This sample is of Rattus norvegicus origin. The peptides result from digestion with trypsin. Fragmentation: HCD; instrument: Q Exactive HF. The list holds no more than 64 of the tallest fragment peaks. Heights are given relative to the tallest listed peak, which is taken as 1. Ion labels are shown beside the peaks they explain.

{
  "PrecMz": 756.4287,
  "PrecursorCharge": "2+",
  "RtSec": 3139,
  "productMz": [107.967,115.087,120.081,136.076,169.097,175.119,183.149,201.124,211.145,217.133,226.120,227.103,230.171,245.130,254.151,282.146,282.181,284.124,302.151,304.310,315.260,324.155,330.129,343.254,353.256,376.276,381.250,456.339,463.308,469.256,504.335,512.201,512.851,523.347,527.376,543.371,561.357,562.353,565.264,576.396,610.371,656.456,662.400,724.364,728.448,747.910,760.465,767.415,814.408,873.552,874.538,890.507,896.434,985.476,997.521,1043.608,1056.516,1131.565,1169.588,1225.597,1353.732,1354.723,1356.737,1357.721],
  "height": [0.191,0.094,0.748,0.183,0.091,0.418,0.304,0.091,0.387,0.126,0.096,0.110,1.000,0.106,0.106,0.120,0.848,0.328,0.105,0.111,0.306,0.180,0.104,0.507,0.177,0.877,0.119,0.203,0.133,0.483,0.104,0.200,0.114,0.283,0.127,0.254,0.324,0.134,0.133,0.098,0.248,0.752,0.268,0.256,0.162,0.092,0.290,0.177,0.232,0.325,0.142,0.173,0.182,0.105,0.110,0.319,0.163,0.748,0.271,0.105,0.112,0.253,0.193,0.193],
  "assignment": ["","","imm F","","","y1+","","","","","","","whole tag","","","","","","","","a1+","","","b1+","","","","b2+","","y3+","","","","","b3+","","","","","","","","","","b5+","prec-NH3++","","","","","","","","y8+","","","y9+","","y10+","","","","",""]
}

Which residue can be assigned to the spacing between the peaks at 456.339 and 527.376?
The residue matching the gap of 71.037 is alanine (A), residue mass 71.037.

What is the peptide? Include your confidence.
(+229.16)-ILANSISDFFR (near certain)

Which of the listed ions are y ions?
y1, y3, y8, y9 and y10.

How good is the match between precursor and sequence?
Since the calculated m/z is 756.4246, the error works out to +5.4 ppm.